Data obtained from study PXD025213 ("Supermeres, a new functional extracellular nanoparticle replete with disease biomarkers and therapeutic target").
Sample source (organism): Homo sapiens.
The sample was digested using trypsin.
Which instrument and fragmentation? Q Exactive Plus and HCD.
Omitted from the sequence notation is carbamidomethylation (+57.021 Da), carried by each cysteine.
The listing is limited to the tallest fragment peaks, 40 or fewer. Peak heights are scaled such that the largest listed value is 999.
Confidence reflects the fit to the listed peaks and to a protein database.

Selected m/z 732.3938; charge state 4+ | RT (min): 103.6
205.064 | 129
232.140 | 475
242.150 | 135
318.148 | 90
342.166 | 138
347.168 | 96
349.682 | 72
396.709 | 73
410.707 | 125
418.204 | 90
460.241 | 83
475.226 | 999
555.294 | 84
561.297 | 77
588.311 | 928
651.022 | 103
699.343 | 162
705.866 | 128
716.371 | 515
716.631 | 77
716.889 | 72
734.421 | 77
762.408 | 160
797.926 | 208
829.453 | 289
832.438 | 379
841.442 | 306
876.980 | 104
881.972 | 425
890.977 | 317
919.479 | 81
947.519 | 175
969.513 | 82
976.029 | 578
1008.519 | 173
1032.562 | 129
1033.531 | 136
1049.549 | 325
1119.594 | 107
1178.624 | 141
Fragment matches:
232.140	y2
347.168	y3
418.204	y4
475.226	y5
588.311	y6
716.371	y7
829.453	y8
410.707	b7²⁺
919.479	b8
460.241	b8²⁺
1032.562	b9
1119.594	b10
705.866	b13²⁺
762.408	b14²⁺
797.926	b15²⁺
841.442	b16²⁺
561.297	b16³⁺
890.977	b17²⁺
947.519	b18²⁺
976.029	b19²⁺
651.022	b19³⁺
1049.549	b20²⁺
699.343	y7-NH3
349.682	y7-H2O²⁺
969.513	y10-CH4SO
832.438	b16-H2O²⁺
881.972	b17-H2O²⁺
205.064	internal GM(+15.99)
242.150	internal LQ
318.148	internal LGM(+15.99)
Match: SRPHDNIVISPHGIASVLGM(+15.99)LQLGADGR, secure, 99%
Theoretical neutral mass: 2925.5243 Da | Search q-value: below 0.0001 | Organism: Homo sapiens | Order not shown by the fragments: S1-I7, P11-G13, G27-R28